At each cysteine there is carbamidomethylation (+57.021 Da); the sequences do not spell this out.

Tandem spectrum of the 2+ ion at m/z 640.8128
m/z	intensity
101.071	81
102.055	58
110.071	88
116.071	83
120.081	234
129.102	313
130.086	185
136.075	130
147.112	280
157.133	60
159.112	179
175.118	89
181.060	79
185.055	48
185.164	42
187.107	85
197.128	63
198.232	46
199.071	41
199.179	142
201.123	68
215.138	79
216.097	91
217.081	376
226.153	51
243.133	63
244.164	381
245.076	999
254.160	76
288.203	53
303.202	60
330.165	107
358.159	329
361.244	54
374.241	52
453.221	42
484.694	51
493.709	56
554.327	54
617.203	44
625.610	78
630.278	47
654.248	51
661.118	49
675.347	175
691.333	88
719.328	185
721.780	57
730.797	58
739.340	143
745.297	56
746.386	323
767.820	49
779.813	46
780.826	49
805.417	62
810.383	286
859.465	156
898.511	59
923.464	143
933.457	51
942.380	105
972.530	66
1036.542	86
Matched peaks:
147.11 y1
303.20 y3
374.24 y4
739.34 y7
810.38 y8
923.46 y9
1036.54 y10
245.08 b2
358.16 b3
129.10 y1-H2O
130.09 y1-NH3
675.35 y7-CH4SO
746.39 y8-CH4SO
859.47 y9-CH4SO
217.08 a2
330.17 a3
102.06 imm. E
ID: DELLASM(+15.99)MAGVK
Probability: 50%
Close rivals: DELLASMM(+15.99)AGVK (confidence 45%)
Protein: Telomere length regulation protein TEL2 homolog (TELO2, Q9Y4R8) | Taxon: Homo sapiens | Measured neutral mass: 1279.611 Da

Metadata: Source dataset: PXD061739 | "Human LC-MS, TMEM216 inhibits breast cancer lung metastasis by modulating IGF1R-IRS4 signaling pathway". Sample species: Homo sapiens. Experimental condition: strain: 293FT; material: cells; genotype: Flag-TMEM216 expression; treatment: Flag pull-down, bait TMEM216; extract: anti-Flag affinity eluate, SDS-PAGE gel band. Protease for the digest: trypsin. Which instrument and fragmentation? Q Exactive and HCD.